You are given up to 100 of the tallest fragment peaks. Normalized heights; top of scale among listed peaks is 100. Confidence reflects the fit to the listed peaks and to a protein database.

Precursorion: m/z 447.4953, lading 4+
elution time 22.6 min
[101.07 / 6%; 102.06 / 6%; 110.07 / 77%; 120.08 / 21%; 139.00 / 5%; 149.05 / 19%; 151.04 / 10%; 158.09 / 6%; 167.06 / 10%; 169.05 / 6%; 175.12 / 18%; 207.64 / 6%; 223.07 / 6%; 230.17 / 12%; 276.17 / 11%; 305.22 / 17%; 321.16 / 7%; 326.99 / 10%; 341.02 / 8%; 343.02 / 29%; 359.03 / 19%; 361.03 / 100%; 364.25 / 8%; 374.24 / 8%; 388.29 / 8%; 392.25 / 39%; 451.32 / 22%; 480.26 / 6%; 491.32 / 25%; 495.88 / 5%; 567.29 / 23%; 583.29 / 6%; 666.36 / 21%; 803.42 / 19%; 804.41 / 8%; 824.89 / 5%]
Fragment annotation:
175.12: y1 +R
480.26: y4 +AAY
567.29: y5 +S
666.36: y6 +V
803.42: y7 +H
392.25: b1 +[TMTpro]-S
491.32: b2 +V
158.09: y1-NH3
321.16: y2-NH3
583.29: y10-H2O²⁺
364.25: a1
102.06: Imm-E
110.07: Imm-H
305.22: cleaved tag
Peptide: [TMTpro]-SVLENHHVSAAYR
Conf.: 99%
Other candidates: -
Modifications: a TMTpro tag on the N-terminus
Calculated mass: 1785.9447 Da
Error: +4.1 ppm
Cleavages seen: 7 of 12
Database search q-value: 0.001
Residues whose order the peaks leave open: L3-H6, A10-Y12

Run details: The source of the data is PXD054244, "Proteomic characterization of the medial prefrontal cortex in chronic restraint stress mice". Sample organism: Mus musculus. Conditions of this sample: material: medial prefrontal cortex. Protease for the digest: trypsin. The data come from Orbitrap Fusion Lumos.